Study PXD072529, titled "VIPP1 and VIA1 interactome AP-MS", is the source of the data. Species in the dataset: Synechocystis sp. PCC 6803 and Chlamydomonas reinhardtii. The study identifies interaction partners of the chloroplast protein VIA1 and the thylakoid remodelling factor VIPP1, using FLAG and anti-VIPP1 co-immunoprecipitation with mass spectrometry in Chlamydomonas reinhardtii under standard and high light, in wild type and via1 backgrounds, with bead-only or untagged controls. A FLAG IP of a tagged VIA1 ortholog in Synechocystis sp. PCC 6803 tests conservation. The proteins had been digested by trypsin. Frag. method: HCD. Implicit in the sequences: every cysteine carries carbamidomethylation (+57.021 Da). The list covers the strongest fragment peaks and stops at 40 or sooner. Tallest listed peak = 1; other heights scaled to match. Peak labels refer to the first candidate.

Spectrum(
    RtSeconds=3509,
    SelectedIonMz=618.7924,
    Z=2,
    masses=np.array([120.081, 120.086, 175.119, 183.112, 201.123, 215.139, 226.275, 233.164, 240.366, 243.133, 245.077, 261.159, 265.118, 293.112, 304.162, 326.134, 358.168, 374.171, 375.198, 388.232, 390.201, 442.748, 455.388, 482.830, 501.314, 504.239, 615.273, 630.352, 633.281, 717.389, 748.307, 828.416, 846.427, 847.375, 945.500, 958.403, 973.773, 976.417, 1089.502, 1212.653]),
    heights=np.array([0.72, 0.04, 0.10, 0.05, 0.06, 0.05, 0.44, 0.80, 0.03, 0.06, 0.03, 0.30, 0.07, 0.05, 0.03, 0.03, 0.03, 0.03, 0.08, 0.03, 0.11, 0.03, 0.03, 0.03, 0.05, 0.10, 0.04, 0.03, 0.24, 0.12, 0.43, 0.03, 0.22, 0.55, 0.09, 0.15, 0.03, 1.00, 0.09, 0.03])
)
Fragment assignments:
- 175.119: y_1 +R
- 304.162: y_2 +E
- 375.198: y_3 +A
- 504.239: y_4 +E
- 633.281: y_5 +E
- 748.307: y_6 +D
- 847.375: y_7 +V
- 976.417: y_8 +E
- 1089.502: y_9 +L
- 261.159: b_2 +FL
- 390.201: b_3 +E
- 358.168: y_3-NH3
- 615.273: y_5-H2O
- 958.403: y_8-H2O
- 233.164: a_2
- 215.139: internal-LE-CO
- 243.133: internal-LE
- 245.077: internal-DE
- 120.081: imm(F)
Putative peptide: FLEVDEEAER
P(correct): 99%
Modifications: none
Formula: C53H81N13O21
Calculated mass: 1235.5670 Da
Bond coverage: 9 of 9
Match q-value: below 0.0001
Protein: Ribosomal protein S1 homologue (S1, Q70DX8)
Taxon: Chlamydomonas reinhardtii
Precursor neutral mass: 1235.570 Da